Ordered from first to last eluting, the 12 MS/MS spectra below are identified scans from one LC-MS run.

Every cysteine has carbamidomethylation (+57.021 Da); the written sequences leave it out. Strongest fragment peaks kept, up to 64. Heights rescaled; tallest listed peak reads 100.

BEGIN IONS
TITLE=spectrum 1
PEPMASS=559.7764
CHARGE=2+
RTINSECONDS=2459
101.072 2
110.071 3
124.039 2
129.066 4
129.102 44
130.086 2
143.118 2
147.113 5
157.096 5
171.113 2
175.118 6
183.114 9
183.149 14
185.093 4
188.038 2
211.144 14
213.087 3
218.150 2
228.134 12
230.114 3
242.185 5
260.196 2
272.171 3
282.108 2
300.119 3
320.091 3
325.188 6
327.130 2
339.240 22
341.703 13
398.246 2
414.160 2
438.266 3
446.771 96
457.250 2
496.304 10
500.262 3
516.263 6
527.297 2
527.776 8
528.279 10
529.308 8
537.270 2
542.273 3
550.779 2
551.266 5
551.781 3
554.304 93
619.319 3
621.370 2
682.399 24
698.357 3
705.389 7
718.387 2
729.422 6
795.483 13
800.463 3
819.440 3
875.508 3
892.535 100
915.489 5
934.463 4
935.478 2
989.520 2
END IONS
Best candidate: SPDNPFEGKK (fairly high, 90%)
Theoretical neutral mass: 1117.5404 Da | Cleavages seen: 5 of 9 | Precursor neutral mass: 1117.538 Da
Fragment assignments: 129.10 (y1-H2O); 705.39 (y6); 516.26 (y9²⁺); 147.11 (y1); 551.27 (prec-NH3²⁺); 157.10 (a2); 934.46 (y8); 185.09 (b2); 300.12 (b3); 819.44 (y7); 550.78 (prec-H2O²⁺); 282.11 (b3-H2O); 414.16 (b4); 130.09 (y1-NH3)
Apparently also in the isolation window: GAVPLKPGQPR, charge 2, m/z 560.33; its peaks: 129.07 (b2); 175.12 (y1); 228.13 (b3); 272.17 (y2); 325.19 (b4); 457.25 (y4); 554.30 (y5); 682.40 (y6); 795.48 (y7); 892.54 (y8)

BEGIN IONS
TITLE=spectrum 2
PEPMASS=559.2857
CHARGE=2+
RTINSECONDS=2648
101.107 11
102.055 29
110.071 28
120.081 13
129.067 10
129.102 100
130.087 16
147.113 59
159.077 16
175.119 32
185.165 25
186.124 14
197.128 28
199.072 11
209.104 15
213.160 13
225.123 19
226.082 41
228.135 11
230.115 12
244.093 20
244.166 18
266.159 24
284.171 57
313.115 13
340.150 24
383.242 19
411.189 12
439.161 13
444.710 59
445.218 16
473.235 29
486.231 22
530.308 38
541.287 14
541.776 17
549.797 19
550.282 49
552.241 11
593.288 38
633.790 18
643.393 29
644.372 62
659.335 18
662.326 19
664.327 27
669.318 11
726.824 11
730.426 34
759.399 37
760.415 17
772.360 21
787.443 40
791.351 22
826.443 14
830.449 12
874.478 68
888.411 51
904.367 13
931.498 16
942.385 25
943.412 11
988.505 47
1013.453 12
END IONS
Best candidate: ENSGSLFVHK (high, 99%)
Theoretical neutral mass: 1116.5564 Da | Cleavages seen: 8 of 9 | Precursor neutral mass: 1116.557 Da
Fragment assignments: 129.10 (y1-H2O); 874.48 (y8); 147.11 (y1); 284.17 (y2); 550.28 (prec-H2O²⁺); 226.08 (b2-H2O); 787.44 (y7); 530.31 (y4); 730.43 (y6); 643.39 (y5); 102.06 (a1); 110.07 (imm. H); 266.16 (y2-H2O); 486.23 (b9²⁺); 244.09 (b2); 383.24 (y3); 130.09 (y1-NH3); 313.12 (b3-H2O); 120.08 (imm. F); 101.11 (imm. K)

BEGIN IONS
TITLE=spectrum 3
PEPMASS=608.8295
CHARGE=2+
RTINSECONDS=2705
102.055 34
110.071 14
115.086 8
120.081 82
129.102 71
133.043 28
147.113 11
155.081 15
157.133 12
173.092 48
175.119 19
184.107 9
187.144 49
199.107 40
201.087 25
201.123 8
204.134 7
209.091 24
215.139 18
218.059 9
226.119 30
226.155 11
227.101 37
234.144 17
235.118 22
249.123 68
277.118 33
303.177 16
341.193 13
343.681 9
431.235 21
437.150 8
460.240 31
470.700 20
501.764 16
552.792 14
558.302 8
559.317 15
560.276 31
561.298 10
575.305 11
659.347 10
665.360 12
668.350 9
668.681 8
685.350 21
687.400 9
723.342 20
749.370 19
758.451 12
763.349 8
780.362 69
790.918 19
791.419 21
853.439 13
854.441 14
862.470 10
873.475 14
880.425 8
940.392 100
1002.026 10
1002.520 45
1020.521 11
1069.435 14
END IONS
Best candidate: TIEDAKGDVIR (fairly high, 90%)
Theoretical neutral mass: 1215.6459 Da | Cleavages seen: 6 of 10 | Precursor neutral mass: 1215.644 Da
Fragment assignments: 187.14 (a2); 1002.52 (y9); 102.06 (imm. E); 175.12 (y1); 215.14 (b2); 501.76 (y9²⁺); 559.32 (y5); 873.48 (y8); 758.45 (y7); 558.30 (y10²⁺)
Apparently also in the isolation window: FECGYEQGAR, charge 2, m/z 608.76; its peaks: 277.12 (b2); 303.18 (y3); 431.24 (y4); 437.15 (b3); 560.28 (y5); 723.34 (y6); 780.36 (y7); 940.39 (y8); 1069.44 (y9)

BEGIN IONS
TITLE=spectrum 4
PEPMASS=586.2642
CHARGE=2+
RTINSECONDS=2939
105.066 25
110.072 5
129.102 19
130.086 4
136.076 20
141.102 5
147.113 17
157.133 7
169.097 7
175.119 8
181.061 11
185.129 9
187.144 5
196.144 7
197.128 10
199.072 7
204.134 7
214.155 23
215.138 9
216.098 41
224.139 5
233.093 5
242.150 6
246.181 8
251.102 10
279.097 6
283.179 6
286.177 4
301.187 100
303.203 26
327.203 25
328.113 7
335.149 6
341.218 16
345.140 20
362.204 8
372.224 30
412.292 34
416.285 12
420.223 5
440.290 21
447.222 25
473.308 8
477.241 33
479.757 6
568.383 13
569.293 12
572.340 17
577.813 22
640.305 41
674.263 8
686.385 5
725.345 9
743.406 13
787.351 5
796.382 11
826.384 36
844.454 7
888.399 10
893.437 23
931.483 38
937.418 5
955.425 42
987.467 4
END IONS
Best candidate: SQEWYGGTSR picked at isotope +1 (fairly high, 90%)
Theoretical neutral mass: 1169.5102 Da | Cleavages seen: 6 of 9 | Precursor neutral mass: 1170.514 Da (M+1 peak)
Fragment assignments: 955.43 (y8); 640.31 (y6); 216.10 (b2); 826.38 (y7); 477.24 (y5); 136.08 (imm. Y); 345.14 (b3); 175.12 (y1); 328.11 (b3-NH3); 199.07 (b2-NH3); 420.22 (y4); 937.42 (y8-H2O)
Apparently also in the isolation window: QISTGNPIGSAK, charge 2, m/z 586.81; its peaks: 147.11 (y1); 242.15 (b2); 362.20 (y4); 572.34 (y6); 686.39 (y7); 743.41 (y8); 844.45 (y9); 931.48 (y10)

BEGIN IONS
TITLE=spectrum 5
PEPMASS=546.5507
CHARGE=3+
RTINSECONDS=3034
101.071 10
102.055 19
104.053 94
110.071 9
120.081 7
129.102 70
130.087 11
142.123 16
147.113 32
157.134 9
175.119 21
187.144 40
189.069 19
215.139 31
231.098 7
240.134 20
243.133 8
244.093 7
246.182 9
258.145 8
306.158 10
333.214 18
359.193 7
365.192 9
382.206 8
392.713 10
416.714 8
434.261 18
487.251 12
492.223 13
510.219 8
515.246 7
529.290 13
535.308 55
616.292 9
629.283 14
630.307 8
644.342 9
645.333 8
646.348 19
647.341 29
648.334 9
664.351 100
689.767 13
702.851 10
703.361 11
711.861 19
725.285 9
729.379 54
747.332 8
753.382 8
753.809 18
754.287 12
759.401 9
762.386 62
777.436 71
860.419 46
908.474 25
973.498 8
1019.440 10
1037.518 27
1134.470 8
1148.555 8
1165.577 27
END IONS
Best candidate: MGADEDGGFEHGEMR (high, 99%)
Theoretical neutral mass: 1636.6246 Da | Cleavages seen: 9 of 14 | Precursor neutral mass: 1636.630 Da
Fragment assignments: 104.05 (imm. M); 175.12 (y1); 102.06 (imm. E); 189.07 (b2); 753.81 (y14²⁺); 629.28 (y5); 492.22 (y4); 689.77 (y12²⁺); 1019.44 (y9); 306.16 (y2); 110.07 (imm. H); 725.29 (y13²⁺); 510.22 (y9²⁺); 1134.47 (y10); 120.08 (imm. F)
Apparently also in the isolation window: ITEKQEMLETTSVK, charge 3, m/z 546.29; its peaks: 147.11 (y1); 215.14 (b2); 246.18 (y2); 333.21 (y3); 434.26 (y4); 535.31 (y5); 664.35 (y6); 729.38 (b6); 777.44 (y7); 860.42 (b7); 908.47 (y8); 973.50 (b8); 1037.52 (y9); 1165.58 (y10)

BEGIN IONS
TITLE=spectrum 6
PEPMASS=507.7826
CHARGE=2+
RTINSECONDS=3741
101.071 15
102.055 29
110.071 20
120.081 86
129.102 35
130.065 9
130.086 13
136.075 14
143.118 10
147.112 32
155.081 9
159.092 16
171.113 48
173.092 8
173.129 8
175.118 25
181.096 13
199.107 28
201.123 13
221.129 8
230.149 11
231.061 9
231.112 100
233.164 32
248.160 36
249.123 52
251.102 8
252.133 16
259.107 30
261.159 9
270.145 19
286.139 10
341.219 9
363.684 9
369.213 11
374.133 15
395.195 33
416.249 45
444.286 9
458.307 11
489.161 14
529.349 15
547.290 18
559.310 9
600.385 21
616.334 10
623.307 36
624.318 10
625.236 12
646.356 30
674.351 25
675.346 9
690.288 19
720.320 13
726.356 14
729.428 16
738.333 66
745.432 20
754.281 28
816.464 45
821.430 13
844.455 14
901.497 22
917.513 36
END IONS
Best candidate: LGDEAAAVIR (fairly high, 90%)
Theoretical neutral mass: 1013.5506 Da | Cleavages seen: 6 of 9 | Precursor neutral mass: 1013.551 Da
Fragment assignments: 171.11 (b2); 102.06 (imm. E); 175.12 (y1); 600.39 (y6); 729.43 (y7); 529.35 (y5); 844.46 (y8); 458.31 (y4); 143.12 (a2); 286.14 (b3)

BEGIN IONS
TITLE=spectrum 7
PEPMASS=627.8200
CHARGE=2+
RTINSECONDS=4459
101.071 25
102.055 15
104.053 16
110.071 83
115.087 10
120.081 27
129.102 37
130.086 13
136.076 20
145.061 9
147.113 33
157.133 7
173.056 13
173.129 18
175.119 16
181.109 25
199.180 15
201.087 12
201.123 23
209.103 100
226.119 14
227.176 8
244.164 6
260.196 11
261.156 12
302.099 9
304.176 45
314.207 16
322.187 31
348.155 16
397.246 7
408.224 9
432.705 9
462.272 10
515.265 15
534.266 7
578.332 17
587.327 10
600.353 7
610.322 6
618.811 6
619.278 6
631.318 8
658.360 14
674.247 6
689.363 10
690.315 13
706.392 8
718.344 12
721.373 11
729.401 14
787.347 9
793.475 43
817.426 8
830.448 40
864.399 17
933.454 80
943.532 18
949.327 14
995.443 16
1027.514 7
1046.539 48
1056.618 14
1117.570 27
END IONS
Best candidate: HALPDMQAMLK (high, 99%)
Theoretical neutral mass: 1253.6260 Da | Cleavages seen: 8 of 10 | Precursor neutral mass: 1253.625 Da
Fragment assignments: 209.10 (b2); 110.07 (imm. H); 933.45 (y8); 1046.54 (y9); 304.18 (b3-H2O); 129.10 (y1-H2O); 147.11 (y1); 322.19 (b3); 1117.57 (y10); 101.07 (imm. Q); 181.11 (a2); 864.40 (b8); 995.44 (b9); 104.05 (imm. M); 130.09 (y1-NH3); 721.37 (y6); 260.20 (y2); 462.27 (y4); 432.71 (b8²⁺); 534.27 (b5); 618.81 (prec-H2O²⁺)

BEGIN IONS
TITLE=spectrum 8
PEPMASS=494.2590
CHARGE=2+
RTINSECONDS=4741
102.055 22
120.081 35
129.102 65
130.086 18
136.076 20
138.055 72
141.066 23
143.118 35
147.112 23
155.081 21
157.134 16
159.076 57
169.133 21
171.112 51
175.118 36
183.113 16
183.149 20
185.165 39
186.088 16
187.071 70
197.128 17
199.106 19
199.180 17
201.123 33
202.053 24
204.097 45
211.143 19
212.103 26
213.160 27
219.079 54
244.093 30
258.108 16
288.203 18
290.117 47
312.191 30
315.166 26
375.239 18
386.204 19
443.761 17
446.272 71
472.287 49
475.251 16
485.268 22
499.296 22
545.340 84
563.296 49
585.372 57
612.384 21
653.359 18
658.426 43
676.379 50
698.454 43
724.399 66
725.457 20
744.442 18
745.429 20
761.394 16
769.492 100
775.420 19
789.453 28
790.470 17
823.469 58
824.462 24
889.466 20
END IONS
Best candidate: GEGVAVLSANA (fairly high, 90%)
Theoretical neutral mass: 986.5033 Da | Cleavages seen: 4 of 10 | Precursor neutral mass: 986.503 Da
Fragment assignments: 187.07 (b2); 159.08 (a2); 204.10 (y2); 244.09 (b3); 102.06 (imm. E); 258.11 (y3-NH3); 475.25 (y5); 186.09 (y2-H2O)
Apparently also in the isolation window: AGLKPDAAVIVATVR, charge 3, m/z 494.30; its peaks: 175.12 (y1); 446.27 (y4); 545.34 (y5); 653.36 (b7); 658.43 (y6); 724.40 (b8); 823.47 (b9)

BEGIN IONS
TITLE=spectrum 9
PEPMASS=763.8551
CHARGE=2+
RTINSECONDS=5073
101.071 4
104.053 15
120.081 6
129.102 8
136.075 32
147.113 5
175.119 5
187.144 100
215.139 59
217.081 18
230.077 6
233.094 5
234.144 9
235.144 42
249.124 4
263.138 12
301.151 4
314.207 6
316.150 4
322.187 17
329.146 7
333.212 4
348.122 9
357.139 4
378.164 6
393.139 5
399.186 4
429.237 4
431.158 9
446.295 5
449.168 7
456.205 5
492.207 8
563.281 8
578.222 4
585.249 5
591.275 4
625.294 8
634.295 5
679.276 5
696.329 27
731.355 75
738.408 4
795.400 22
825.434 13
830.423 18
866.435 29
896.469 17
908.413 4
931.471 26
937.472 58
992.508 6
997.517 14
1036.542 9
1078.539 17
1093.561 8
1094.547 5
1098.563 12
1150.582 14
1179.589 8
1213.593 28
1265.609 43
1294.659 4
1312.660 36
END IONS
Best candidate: TDMTFTVPSGDVEK (high, 99%)
Theoretical neutral mass: 1525.6970 Da | Cleavages seen: 7 of 13 | Precursor neutral mass: 1525.696 Da
Fragment assignments: 731.36 (y7); 931.47 (y9); 217.08 (b2); 830.42 (y8); 1078.54 (y10); 104.05 (imm. M); 348.12 (b3); 431.16 (b4-H2O); 1179.59 (y11); 129.10 (y1-H2O); 449.17 (b4); 120.08 (imm. F); 679.28 (b6-H2O); 147.11 (y1); 456.21 (internal-PSGDV); 585.25 (internal-PSGDVE); 578.22 (b5-H2O); 357.14 (internal-PSGD)
Apparently also in the isolation window: TIVDTTASYELVSK, charge 2, m/z 763.90; its peaks: 215.14 (b2); 234.14 (y2); 314.21 (b3); 333.21 (y3); 446.30 (y4); 825.43 (y7); 896.47 (y8); 997.52 (y9); 1098.56 (y10); 1213.59 (y11); 1312.66 (y12)

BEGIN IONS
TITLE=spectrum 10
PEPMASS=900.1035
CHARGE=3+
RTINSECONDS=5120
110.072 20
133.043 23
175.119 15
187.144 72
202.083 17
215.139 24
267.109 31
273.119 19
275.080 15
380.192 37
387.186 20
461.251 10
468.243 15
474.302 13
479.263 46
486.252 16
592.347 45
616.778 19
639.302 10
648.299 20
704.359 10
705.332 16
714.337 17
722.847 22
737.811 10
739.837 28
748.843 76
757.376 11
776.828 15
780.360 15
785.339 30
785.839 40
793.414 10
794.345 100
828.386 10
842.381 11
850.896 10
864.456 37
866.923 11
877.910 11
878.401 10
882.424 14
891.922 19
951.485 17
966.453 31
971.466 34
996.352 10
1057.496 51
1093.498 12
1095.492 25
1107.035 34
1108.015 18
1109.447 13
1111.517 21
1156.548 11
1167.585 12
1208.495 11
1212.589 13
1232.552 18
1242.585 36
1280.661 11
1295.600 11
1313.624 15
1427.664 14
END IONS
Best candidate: TIGDVVGDGPKAEQVHEFDDDSVLR (fairly high, 90%)
Theoretical neutral mass: 2697.2882 Da | Cleavages seen: 11 of 24 | Precursor neutral mass: 2697.289 Da
Fragment assignments: 187.14 (a2); 1057.50 (y19²⁺); 1242.59 (y23²⁺); 971.47 (y17²⁺); 1107.04 (y20²⁺); 966.45 (y8); 1095.49 (y9); 215.14 (b2); 387.19 (b4); 110.07 (imm. H); 616.78 (y10²⁺); 1232.55 (y10); 486.25 (b5); 468.24 (b5-H2O); 1313.62 (y11-H2O); 175.12 (y1); 474.30 (y4); 1156.55 (y21²⁺); 866.92 (b17²⁺); 757.38 (b8); 793.41 (b16-H2O²⁺); 704.36 (y6)

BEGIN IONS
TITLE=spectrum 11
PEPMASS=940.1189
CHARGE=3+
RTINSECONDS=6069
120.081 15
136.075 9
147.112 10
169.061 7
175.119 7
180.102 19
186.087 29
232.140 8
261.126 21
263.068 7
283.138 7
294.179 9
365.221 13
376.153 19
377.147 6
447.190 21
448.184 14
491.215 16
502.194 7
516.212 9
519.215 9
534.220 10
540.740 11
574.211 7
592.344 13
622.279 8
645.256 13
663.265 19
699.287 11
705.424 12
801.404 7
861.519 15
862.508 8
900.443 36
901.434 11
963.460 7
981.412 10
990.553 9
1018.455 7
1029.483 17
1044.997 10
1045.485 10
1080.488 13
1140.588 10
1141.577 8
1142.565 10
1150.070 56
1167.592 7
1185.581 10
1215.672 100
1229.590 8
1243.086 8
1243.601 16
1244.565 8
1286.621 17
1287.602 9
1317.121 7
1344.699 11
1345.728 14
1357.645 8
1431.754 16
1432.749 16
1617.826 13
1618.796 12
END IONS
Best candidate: M(+15.99)GAHTANPGQVYFAAGSLEPEDIVDGR (fairly high, 90%)
Theoretical neutral mass: 2817.3028 Da | Cleavages seen: 12 of 26 | Precursor neutral mass: 2817.335 Da
Fragment assignments: 900.44 (y8); 1286.62 (y12); 1029.48 (y9); 491.22 (b10²⁺); 120.08 (imm. F); 1080.49 (b11); 540.74 (b11²⁺); 699.29 (b7); 1142.57 (y10); 981.41 (b10); 136.08 (imm. Y); 622.28 (b12²⁺); 1357.65 (y13); 1229.59 (y11); 232.14 (y2); 283.14 (internal-ANP); 175.12 (y1)
Apparently also in the isolation window: LM(+15.99)DASEPQEGVINIAFK, charge 2, m/z 939.46; its peaks: 147.11 (y1); 261.13 (b2); 294.18 (y2); 376.15 (b3); 447.19 (b4); 534.22 (b5); 592.34 (y5); 663.27 (b6); 705.42 (y6); 861.52 (y8); 1215.67 (y11); 1431.75 (y13)

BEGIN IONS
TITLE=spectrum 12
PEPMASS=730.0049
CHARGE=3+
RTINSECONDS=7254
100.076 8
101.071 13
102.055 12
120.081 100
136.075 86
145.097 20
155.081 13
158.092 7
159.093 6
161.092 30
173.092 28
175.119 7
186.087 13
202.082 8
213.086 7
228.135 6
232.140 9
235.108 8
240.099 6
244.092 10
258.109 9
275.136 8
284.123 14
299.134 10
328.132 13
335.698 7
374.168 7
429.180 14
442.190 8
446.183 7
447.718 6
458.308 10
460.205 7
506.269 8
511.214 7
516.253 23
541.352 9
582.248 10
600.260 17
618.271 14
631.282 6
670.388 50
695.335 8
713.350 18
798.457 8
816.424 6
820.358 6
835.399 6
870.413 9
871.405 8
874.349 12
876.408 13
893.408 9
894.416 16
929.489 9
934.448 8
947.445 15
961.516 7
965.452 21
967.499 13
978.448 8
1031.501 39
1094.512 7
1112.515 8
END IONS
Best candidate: ATESASAIYAFLNEEQTSNAA (fairly high, 90%)
Theoretical neutral mass: 2186.9968 Da | Cleavages seen: 8 of 20 | Precursor neutral mass: 2186.993 Da
Fragment assignments: 120.08 (imm. F); 136.08 (imm. Y); 161.09 (y2); 173.09 (b2); 965.45 (b10); 145.10 (a2); 713.35 (b8-H2O); 600.26 (b7-H2O); 894.42 (b9); 947.45 (b10-H2O); 284.12 (b3-H2O); 618.27 (b7); 876.41 (b9-H2O); 101.07 (imm. Q); 155.08 (b2-H2O); 186.09 (internal-NA); 102.06 (imm. E); 244.09 (internal-NE); 258.11 (y3-NH3); 202.08 (internal-SN); 275.14 (y3); 442.19 (b5-H2O); 235.11 (internal-YA); 1112.52 (b11); 158.09 (internal-NA-CO); 1094.51 (b11-H2O); 446.18 (y5-NH3); 460.21 (b5); 374.17 (internal-TSNA); 228.14 (internal-LN)

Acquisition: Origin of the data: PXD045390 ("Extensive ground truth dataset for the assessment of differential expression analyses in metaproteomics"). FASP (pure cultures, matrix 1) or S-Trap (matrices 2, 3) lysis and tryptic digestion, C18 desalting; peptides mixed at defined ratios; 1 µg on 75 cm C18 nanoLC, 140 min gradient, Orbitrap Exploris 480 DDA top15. Enzymatic digestion was performed using trypsin. Data were collected with HCD fragmentation on Orbitrap Exploris 480.